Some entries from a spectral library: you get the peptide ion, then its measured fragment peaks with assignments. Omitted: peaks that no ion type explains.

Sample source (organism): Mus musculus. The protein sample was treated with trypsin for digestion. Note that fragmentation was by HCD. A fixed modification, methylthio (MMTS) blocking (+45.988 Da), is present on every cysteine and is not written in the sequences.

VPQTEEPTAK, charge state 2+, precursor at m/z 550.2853
    [147.113] 4 y1+
    [169.133] 5 a2+
    [197.128] 5 b2+
    [218.150] 2 y2+
    [226.118] 9 internal-PQ
    [325.188] 2 b3+
    [416.250] 11 y4+
    [443.219] 8 y8-H2O++
    [452.224] 3 y8++
    [491.745] 13 y9-H2O++
    [492.241] 13 y9-NH3++
    [500.751] 100 y9++
    [545.292] 4 y5+
    [585.252] 3 internal-PQTEE
    [674.334] 6 y6+
    [775.383] 26 y7+
    [885.427] 3 y8-H2O+
    [886.415] 7 y8-NH3+
    [903.440] 17 y8+
    [1000.495] 7 y9+
Estimated confidence: 99%

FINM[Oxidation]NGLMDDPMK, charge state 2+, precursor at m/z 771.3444
    [147.113] 20 y1+
    [233.165] 87 a2+
    [261.160] 26 b2+
    [375.205] 100 b3+
    [490.233] 19 y4+
    [605.258] 19 y5+
    [736.302] 20 y6+
    [906.402] 28 y8+
    [1281.518] 14 y11+
Estimated confidence: 98%

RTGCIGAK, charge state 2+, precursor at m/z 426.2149
    [84.081] 61 imm. K-NH3
    [86.097] 22 imm. L/I
    [101.108] 6 imm. K
    [129.102] 100 y1-H2O+
    [130.086] 44 y1-NH3+
    [147.113] 61 y1+
    [200.139] 4 y2-H2O+
    [218.150] 14 y2+
    [275.171] 14 y3+
    [317.644] 4 b6++
    [417.207] 5 precursor-H2O++
    [417.703] 10 precursor-NH3++
    [464.176] 16 b4+
    [549.264] 9 a5+
    [577.259] 4 b5+
    [634.281] 24 b6+
    [677.324] 16 a7+
    [705.315] 13 b7+
Estimated confidence: 95%

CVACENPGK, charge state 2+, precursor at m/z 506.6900
    [72.081] 63 imm. V
    [84.045] 16 imm. E-H2O
    [84.081] 24 imm. K-NH3
    [102.055] 9 imm. E
    [129.102] 72 y1-H2O+
    [130.086] 15 y1-NH3+
    [147.113] 25 y1+
    [187.108] 13 y2-NH3+
    [221.078] 100 a2+
    [249.073] 22 b2+
    [301.187] 43 y3+
    [693.269] 13 y6+
    [764.307] 41 y7+
Estimated confidence: 99%